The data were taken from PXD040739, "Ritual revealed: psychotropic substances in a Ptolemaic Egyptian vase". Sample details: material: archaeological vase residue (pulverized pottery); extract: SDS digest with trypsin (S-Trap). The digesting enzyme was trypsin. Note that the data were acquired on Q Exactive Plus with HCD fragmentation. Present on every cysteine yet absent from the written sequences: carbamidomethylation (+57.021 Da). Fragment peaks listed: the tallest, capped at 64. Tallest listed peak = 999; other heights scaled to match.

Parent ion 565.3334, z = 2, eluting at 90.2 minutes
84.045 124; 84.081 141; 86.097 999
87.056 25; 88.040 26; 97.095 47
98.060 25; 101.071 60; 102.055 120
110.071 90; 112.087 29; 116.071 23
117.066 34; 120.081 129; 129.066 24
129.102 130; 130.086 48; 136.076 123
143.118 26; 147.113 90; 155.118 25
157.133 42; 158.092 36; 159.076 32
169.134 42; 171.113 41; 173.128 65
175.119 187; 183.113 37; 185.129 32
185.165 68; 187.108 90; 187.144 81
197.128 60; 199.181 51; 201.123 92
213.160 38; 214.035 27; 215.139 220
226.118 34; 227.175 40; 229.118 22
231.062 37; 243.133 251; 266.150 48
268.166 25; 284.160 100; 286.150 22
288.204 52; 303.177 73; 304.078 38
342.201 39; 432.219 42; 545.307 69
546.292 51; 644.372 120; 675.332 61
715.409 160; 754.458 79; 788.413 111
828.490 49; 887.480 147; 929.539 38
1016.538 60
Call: LSTLAVLEQR - 99%
PTMs: none
Theoretical neutral mass: 1128.6503 Da
Mass error: +1.7 ppm
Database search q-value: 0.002
Specificity: one end was not made by the enzyme
Fragment ions: 86.097 -> Imm-L/I; 175.119 -> y_1+; 715.409 -> y_6+; 84.045 -> Imm-E-H2O; 102.055 -> Imm-E; 644.372 -> y_5+; 284.160 -> b_3-H2O+; 201.123 -> b_2+; 303.177 -> y_2+; 545.307 -> y_4+; 173.128 -> a_2+; 101.071 -> Imm-Q; 828.490 -> y_7+; 432.219 -> y_3+; 342.201 -> internal VLE; 929.539 -> y_8+; 183.113 -> b_2-H2O+; 158.092 -> y_1-NH3+; 112.087 -> Imm-R-NH3; 286.150 -> y_2-NH3+